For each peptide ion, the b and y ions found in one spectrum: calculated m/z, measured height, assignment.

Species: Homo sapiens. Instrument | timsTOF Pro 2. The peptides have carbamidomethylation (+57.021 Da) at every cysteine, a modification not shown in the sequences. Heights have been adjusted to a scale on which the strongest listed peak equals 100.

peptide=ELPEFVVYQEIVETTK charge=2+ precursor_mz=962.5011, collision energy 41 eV
340.187 = 59 b3
469.229 = 100 b4
577.319 = 92 y5
616.298 = 74 b5
715.366 = 96 b6
819.446 = 25 y7
947.504 = 61 y8
977.498 = 30 b8
1110.568 = 46 y9
1209.636 = 10 y10
1308.705 = 8 y11
1347.683 = 54 b11
1455.773 = 9 y12
1681.868 = 17 y14

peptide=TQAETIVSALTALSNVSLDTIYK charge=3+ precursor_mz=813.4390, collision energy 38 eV
230.114 = 68 b2
301.151 = 58 b3
423.260 = 47 y3
430.193 = 25 b4
524.308 = 64 y4
639.335 = 53 y5
830.425 = 33 b8
839.451 = 100 y7
938.519 = 39 y8
954.538 = 33 y18++
1014.547 = 48 b10
1052.562 = 54 y9
1069.583 = 18 y20++
1139.594 = 49 y10
1252.678 = 11 y11
1323.715 = 16 y12
1424.763 = 64 y13

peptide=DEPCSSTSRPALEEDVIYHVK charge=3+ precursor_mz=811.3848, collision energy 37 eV
383.240 = 43 y3
502.160 = 56 b4
546.303 = 71 y4
594.751 = 100 b11++
878.965 = 81 y15++
965.997 = 58 y17++
1046.012 = 70 y18++
1094.539 = 60 y19++
1131.568 = 19 y9

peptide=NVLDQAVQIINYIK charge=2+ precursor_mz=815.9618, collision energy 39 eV
570.288 = 100 b5
641.325 = 37 b6
650.387 = 49 y5
740.394 = 76 b7
763.471 = 94 y6
868.452 = 45 b8
891.530 = 99 y7
990.598 = 60 y8
1061.635 = 61 y9
1304.721 = 55 y11

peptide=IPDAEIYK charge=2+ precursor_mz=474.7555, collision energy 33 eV
326.171 = 88 b3
397.208 = 64 b4
526.251 = 100 b5
639.335 = 62 b6
738.367 = 49 y6
835.420 = 84 y7

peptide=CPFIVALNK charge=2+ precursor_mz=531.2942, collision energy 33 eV
261.156 = 34 y2
374.240 = 63 y3
405.159 = 100 b3
445.277 = 50 y4
518.243 = 39 b4
544.345 = 34 y5
617.312 = 55 b5
657.429 = 14 y6
688.349 = 40 b6
801.433 = 30 b7
804.498 = 41 y7
901.551 = 28 y8
915.476 = 6 b8

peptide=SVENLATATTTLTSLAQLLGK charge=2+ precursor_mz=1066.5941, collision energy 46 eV
317.218 = 75 y3
430.193 = 51 b4
430.302 = 100 y4
543.277 = 34 b5
558.361 = 41 y5
614.314 = 26 b6
786.399 = 32 b8
829.514 = 30 y8
887.447 = 19 b9
930.562 = 27 y9
988.495 = 28 b10
1245.741 = 17 y12
1303.674 = 11 b13
1346.789 = 5 y13
1417.826 = 11 y14
1518.874 = 5 y15

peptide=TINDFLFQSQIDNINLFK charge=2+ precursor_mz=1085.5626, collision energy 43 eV
294.181 = 89 y2
407.265 = 100 y3
521.308 = 84 y4
591.277 = 40 b5
634.392 = 40 y5
704.361 = 47 b6
748.435 = 54 y6
851.430 = 56 b7
863.462 = 64 y7
976.546 = 69 y8
979.488 = 58 b8
1066.520 = 67 b9
1104.605 = 24 y9
1191.637 = 27 y10
1319.695 = 21 y11
1422.690 = 44 b12

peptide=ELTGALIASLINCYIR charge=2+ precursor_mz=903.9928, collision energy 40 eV
344.182 = 58 b3
472.240 = 70 b5
585.324 = 53 b6
611.297 = 51 y4
698.408 = 35 b7
725.340 = 10 y5
769.445 = 100 b8
838.424 = 88 y6
856.477 = 22 b9
951.508 = 38 y7
1038.540 = 54 y8
1109.577 = 10 y9
1222.661 = 42 y10
1335.745 = 40 y11
1463.804 = 11 y13

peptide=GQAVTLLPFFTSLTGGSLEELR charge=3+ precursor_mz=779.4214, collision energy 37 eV
257.124 = 76 b3
356.193 = 43 b4
457.241 = 55 b5
546.288 = 47 y4
570.325 = 27 b6
659.372 = 62 y5
683.409 = 38 b7
746.404 = 38 y6
803.426 = 32 y7
827.428 = 26 y15++
860.447 = 65 y8
883.970 = 40 y16++
927.530 = 34 b9
961.495 = 100 y9
1074.579 = 31 y10
1074.598 = 22 b10
1161.611 = 37 y11
1262.659 = 20 y12
1262.678 = 29 b12
1409.727 = 39 y13

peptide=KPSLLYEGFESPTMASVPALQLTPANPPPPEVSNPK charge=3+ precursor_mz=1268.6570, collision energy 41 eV
244.166 = 55 y2
544.309 = 69 y5
672.351 = 100 y13++
770.404 = 33 y7
843.446 = 67 y16++
867.457 = 59 y8
919.456 = 57 b17++
964.510 = 41 y9
984.033 = 31 y19++
1061.563 = 38 y10
1124.072 = 81 b21++
1231.138 = 80 b23++
1343.695 = 14 y13
1372.204 = 90 b26++
1420.731 = 35 b27++
1444.743 = 80 y14

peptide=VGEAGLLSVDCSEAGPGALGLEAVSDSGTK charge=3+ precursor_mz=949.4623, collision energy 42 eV
357.177 = 46 b4
507.241 = 21 y5
527.282 = 12 b6
594.273 = 60 y6
640.366 = 17 b7
693.341 = 30 y7
701.365 = 100 y15++
727.398 = 5 b8
729.875 = 33 y16++
764.378 = 52 y8
765.394 = 37 y17++
829.915 = 20 y18++
893.421 = 18 y9
941.494 = 21 b10
953.447 = 58 y20++
1006.505 = 39 y10
1060.494 = 41 y22++
1063.527 = 34 y11
1101.525 = 29 b11
1176.611 = 33 y12
1388.636 = 12 b14
1445.658 = 11 b15
1529.781 = 5 y17